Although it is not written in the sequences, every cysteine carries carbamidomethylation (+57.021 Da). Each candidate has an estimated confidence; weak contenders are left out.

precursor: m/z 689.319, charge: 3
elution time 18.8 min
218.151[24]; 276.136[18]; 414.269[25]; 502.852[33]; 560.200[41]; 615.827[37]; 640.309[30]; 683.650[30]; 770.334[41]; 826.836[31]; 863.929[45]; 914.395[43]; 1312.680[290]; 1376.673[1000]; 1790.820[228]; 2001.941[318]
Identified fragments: 218.151 is y2, 276.136 is b2, 414.269 is y4, 615.827 is y11++, 640.309 is y18+++, 683.650 is prec-NH3+++, 826.836 is b15++, 1790.820 is y17
Sequence: M(ox)KGDDGTDEM(ox)PKSDLPVAK
Match confidence: 0.60

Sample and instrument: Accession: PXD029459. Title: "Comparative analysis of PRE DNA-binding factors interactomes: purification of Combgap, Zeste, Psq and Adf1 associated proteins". The biological source of the sample is Drosophila melanogaster. Proteolytic enzyme: trypsin. Source instrument: Orbitrap Fusion Lumos.